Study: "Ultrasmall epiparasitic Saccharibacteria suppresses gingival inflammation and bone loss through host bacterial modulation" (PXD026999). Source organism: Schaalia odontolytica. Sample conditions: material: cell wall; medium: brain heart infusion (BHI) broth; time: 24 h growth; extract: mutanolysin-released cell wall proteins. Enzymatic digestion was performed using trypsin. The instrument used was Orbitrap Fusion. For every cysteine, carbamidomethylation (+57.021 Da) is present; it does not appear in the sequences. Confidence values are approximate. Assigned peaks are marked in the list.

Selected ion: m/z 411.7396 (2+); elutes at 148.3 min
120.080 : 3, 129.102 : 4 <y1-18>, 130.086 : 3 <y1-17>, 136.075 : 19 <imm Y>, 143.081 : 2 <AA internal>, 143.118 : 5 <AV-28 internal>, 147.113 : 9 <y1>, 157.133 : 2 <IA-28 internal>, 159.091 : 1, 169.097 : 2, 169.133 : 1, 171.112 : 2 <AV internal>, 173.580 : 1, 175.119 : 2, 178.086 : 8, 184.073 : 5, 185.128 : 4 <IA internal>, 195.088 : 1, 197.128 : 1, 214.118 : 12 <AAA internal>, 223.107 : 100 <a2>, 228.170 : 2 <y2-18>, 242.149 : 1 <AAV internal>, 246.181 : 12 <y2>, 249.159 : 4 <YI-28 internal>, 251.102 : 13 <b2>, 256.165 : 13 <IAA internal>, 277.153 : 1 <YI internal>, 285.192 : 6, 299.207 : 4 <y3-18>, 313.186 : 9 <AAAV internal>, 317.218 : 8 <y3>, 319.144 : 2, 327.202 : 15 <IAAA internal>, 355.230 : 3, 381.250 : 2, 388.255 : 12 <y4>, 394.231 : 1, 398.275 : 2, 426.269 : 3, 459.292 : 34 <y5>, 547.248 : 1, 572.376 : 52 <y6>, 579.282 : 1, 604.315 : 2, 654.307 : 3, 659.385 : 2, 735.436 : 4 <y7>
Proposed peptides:
* SYIAAAVK (firm, 99%)
PTMs: none | Calculated monoisotopic mass: 821.4647 Da | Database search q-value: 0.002 | Neutral mass: 821.465 Da